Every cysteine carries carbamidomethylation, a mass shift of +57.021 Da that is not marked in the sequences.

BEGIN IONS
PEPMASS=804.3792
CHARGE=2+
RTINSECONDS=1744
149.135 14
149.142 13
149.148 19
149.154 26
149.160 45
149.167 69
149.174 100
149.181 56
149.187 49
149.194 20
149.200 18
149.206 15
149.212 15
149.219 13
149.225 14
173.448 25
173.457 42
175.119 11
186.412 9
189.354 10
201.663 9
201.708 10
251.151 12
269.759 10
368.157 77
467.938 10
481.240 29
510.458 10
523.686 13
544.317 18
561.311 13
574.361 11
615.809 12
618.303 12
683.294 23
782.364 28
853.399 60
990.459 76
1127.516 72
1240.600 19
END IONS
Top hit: TEHLHHAVGQCYR, probability 99%
Mods: only the fixed ones
Formula: C68H102N24O20S
Precursor error: +1.0 ppm
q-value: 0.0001
From protein: Valine--tRNA ligase (valS, Q8RHK3)
Position in protein: 335-347
Protein's organism: Fusobacterium nucleatum
Fragment ions: [(175.119, "y1"), (683.294, "y5"), (782.364, "y6"), (853.399, "y7"), (990.459, "y8"), (1127.516, "y9"), (1240.600, "y10"), (368.157, "b3"), (481.240, "b4"), (618.303, "b5")]

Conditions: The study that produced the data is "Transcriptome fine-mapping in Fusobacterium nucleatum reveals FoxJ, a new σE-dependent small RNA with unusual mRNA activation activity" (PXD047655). The sample analysed here came from Fusobacterium nucleatum subsp. nucleatum ATCC 23726. Sample details: strain: ATCC 23726; material: cells; genome: NZ_CP028109.1. Cleaved with trypsin. MS2 spectra: HCD, acquired on Orbitrap Fusion.